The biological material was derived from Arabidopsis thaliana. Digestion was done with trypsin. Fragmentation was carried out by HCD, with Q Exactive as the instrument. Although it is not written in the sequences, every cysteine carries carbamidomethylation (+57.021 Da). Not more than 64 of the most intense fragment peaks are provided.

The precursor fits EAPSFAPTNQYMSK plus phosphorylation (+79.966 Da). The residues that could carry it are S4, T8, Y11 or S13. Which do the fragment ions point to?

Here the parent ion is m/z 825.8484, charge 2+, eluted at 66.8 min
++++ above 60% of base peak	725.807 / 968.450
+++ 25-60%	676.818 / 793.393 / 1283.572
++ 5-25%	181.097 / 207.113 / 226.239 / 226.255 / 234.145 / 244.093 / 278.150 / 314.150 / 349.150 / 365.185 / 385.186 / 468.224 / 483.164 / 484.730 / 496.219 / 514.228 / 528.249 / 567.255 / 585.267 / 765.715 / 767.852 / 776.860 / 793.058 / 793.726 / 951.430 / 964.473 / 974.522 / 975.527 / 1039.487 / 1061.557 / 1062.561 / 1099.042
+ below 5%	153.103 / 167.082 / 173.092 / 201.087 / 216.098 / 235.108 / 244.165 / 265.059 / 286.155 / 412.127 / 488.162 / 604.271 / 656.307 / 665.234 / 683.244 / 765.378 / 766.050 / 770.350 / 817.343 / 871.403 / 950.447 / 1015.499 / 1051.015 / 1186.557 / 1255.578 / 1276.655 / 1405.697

Answer: S4 (EAPS(ph)FAPTNQYMSK). The evidence from y8²⁺ at 484.730, y8 at 968.450 and y9 at 1039.487 fits S4 and not T8. Checked against y8²⁺ at 484.730, y8 at 968.450 and y9 at 1039.487: S4 fits, no fit for Y11. Modification at S4 explains y8²⁺ at 484.730, y8 at 968.450 and y9 at 1039.487; modification at S13 does not.

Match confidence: confident, 99%
Peak annotations: 173.092 = a2 | 201.087 = b2 | 216.098 = int. TN | 234.145 = y2 | 265.059 = int. PS(ph) | 365.185 = y3 | 412.127 = int. PS(ph)F | 483.164 = int. APS(ph)F | 484.730 = y8²⁺ | 514.228 = b5-H3PO4 | 528.249 = y4 | 585.267 = b6-H3PO4 | 604.271 = int. PTNQY | 656.307 = y5 | 665.234 = b6-H2O | 676.818 = y12-H3PO4²⁺ | 683.244 = b6 | 725.807 = y12²⁺ | 770.350 = y6 | 776.860 = prec-H3PO4²⁺ | 871.403 = y7 | 950.447 = y8-H2O | 951.430 = y8-NH3 | 968.450 = y8 | 1039.487 = y9 | 1186.557 = y10 | 1255.578 = y11-H3PO4